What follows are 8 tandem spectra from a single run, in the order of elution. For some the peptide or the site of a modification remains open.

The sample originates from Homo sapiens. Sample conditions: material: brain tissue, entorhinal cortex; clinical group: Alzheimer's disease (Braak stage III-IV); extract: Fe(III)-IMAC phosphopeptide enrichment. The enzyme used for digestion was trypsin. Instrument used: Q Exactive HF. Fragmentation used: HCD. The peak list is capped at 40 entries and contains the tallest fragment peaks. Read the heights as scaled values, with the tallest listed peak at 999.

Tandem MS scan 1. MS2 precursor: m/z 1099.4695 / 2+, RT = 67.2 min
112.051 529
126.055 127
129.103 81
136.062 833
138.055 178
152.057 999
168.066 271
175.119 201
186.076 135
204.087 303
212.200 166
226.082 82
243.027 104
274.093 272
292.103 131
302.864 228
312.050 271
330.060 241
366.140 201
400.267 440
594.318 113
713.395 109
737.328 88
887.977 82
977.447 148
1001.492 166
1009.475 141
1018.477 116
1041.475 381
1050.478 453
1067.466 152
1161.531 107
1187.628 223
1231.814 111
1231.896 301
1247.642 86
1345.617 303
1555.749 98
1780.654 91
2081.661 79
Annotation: parent-H3PO4++ (1050.478) | y3 (400.267) | y12 (1345.617) | y1 (175.119) | parent-CH4SO++ (1067.466) | y8 (977.447) | y6 (713.395) | y10 (1161.531) | y14 (1555.749) | b17-H2O (1780.654) | y12-H3PO4 (1247.642)
Sequence: M(ox)GPS(ph)SSPIPSPSPS(ph)PTDPKR
How sure: about even
Other candidates: M(ox)GPSS(ph)SPIPSPSPS(ph)PTDPKR (less likely); M(ox)GPSSS(ph)PIPSPSPS(ph)PTDPKR (less likely)
The fragments leave the site open.

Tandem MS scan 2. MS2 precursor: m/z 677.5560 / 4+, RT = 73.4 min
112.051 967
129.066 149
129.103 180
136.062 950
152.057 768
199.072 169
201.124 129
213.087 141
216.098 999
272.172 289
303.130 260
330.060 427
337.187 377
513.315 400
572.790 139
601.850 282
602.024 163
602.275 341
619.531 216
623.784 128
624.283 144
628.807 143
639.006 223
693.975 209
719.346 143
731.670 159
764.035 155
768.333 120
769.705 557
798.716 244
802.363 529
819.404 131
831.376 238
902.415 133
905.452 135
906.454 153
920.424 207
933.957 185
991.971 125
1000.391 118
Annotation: b2 (216.098) | y21+++ (802.363) | y4 (513.315) | y21++++ isotope (602.275) | b3 (303.130) | y22+++ (831.376) | y18+++ (693.975) | y17-H3PO4++ (933.957) | b2-NH3 (199.072) | y21++++ (602.024) | y19+++ (731.670) | y13-H3PO4++ (719.346) | y10++ (572.790) | y15-H3PO4++ (819.404) | y22++++ (623.784) | y13++ (768.333)
Sequence: TNSPDLDTQSLS(ph)HSSGTDRDPLQR
How sure: about even
Other candidates: TNSPDLDTQSLSHS(ph)SGTDRDPLQR (less likely)
The fragments leave the site open.

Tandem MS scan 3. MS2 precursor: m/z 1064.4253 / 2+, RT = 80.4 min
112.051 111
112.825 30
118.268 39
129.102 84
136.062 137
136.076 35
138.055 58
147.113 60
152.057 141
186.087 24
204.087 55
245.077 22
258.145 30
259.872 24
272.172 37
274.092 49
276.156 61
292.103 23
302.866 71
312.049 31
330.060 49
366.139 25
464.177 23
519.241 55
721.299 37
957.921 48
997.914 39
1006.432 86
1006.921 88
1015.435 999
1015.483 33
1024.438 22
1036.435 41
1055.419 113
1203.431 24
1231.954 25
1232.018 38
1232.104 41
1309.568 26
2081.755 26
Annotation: parent-H3PO4++ (1015.435) | parent-H2O++ (1055.419) | y1-H2O (129.102) | y2 (276.156) | y1 (147.113) | y4 (519.241) | y16-H3PO4++ (957.921) | y16-H2O++ (997.914) | y6 (721.299) | imm(Y) (136.076) | y2-H2O (258.145) | b11-H3PO4 (1309.568) | b2 (245.077)
Sequence: DETFGEYRS(ph)LESDNEEK
How sure: more likely than not
Other candidates: DET(ph)FGEYRSLESDNEEK (less likely)
The fragments leave the site open.

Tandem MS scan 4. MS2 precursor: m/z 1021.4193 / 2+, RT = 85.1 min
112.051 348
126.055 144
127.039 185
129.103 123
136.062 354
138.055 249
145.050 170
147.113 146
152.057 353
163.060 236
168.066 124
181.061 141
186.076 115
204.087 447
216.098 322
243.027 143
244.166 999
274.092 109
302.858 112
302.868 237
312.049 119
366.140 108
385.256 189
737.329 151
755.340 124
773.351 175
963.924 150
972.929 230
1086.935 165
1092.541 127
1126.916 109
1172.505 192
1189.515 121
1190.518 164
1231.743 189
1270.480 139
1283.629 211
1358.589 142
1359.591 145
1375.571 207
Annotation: y2 (244.166) | y11-NH3 (1172.505) | y11 isotope (1190.518) | y1 (147.113) | b8-H3PO4 (755.340) | y1-H2O (129.103) | y11 (1189.515)
Sequence: M(ox)GPSSS(ph)PIPSPSPS(ph)PTDPK
How sure: less likely
Other candidates: M(ox)GPSSS(ph)PIPSPS(ph)PSPTDPK (less likely); M(ox)GPSSS(ph)PIPSPSPSPT(ph)DPK (less likely); M(ox)GPSSSPIPS(ph)PSPS(ph)PTDPK (less likely)
The fragments leave the site open.

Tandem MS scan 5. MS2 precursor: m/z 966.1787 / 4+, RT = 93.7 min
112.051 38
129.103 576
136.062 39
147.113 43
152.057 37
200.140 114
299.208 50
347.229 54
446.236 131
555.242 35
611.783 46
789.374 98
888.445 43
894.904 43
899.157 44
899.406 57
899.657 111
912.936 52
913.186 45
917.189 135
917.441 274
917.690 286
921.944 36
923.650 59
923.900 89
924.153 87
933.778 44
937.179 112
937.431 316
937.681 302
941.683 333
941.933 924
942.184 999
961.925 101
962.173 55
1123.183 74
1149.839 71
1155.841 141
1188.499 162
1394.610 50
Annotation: parent-H3PO4++++ 2nd isotope (942.184) | parent-H3PO4++++ isotope (941.933) | y1-H2O (129.103) | parent-H3PO4++++ (941.683) | y30+++ (1188.499) | parent-NH3++++ (961.925) | y31++++ isotope (923.900) | y31++++ 2nd isotope (924.153) | y31++++ (923.650) | parent-NH3++++ isotope (962.173) | y3 (347.229) | b3 (299.208) | y1 (147.113)
Sequence: VAKPDLVHQEAVDKEES(ph)YESSGEHES(ph)LTMESLK
How sure: less likely
Other candidates: VAKPDLVHQEAVDKEESYES(ph)SGEHES(ph)LTMESLK (less likely); VAKPDLVHQEAVDKEES(ph)YESSGEHESLT(ph)MESLK (less likely); VAKPDLVHQEAVDKEESYESSGEHES(ph)LT(ph)MESLK (less likely)
The fragments leave the site open.

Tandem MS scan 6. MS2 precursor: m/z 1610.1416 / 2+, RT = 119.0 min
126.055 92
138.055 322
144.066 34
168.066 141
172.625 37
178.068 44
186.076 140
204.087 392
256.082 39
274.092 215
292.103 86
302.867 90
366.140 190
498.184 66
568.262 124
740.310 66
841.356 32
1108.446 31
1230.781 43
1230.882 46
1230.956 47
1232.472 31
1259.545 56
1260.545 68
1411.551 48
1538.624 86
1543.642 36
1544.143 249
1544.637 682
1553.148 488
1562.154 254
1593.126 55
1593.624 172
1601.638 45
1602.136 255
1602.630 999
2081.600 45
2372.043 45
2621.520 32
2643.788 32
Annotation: y4 (568.262) | b11-NH3 isotope (1260.545) | y6 (740.310) | b5-NH3 (498.184) | b11-NH3 (1259.545) | parent-NH3++ (1601.638) | y7 (841.356)
Sequence: QGVDDIEKFEDEGAGFEESS(ph)ETGDYEEK
How sure: less likely
Other candidates: QGVDDIEKFEDEGAGFEES(ph)SETGDYEEK (less likely)
The fragments leave the site open.

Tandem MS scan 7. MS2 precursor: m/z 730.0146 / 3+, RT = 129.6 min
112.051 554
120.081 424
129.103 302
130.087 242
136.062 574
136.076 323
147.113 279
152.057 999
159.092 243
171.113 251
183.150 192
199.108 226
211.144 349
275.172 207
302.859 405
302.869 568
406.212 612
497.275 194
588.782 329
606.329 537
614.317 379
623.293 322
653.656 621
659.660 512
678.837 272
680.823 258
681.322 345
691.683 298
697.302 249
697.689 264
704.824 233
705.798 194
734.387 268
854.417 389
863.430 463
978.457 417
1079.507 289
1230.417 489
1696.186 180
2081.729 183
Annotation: y3 (406.212) | y5 (606.329) | y7 (863.430) | y8 (978.457) | y15-H3PO4++ (854.417) | b2 (211.144) | y10++ (588.782) | imm(Y) (136.076) | y11-H3PO4++ (623.293) | y1-H2O (129.103) | y9 (1079.507) | y1 (147.113) | y6 (734.387) | y1-NH3 (130.087) | y12-H3PO4++ (704.824) | y2 (275.172) | a2 (183.150)
Sequence: LPTAVSLYS(ph)PTDEQSIMQK
How sure: almost certain
Modifications: phosphorylation on S9 | Molecular formula: C92H151N22O35PS | Share of listed intensity explained: 40%

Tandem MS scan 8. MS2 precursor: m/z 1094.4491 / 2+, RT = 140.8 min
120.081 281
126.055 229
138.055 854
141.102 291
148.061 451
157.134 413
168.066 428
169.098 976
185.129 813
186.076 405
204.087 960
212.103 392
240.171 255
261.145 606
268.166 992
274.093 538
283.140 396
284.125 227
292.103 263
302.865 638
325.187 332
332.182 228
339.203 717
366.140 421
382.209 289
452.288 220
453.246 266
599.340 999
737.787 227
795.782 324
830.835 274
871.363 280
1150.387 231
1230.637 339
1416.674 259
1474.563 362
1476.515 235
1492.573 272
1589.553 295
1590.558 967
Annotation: y6 (599.340) | y2 (261.145) | y1 (148.061) | b16 (1589.553) | y3 (332.182)
Sequence: EAAGGNDSSGAT(ph)S(ph)PINPAVALE
How sure: less likely
Other candidates: EAAGGNDS(ph)SGATS(ph)PINPAVALE (less likely); EAAGGNDSS(ph)GATS(ph)PINPAVALE (less likely)
The fragments leave the site open.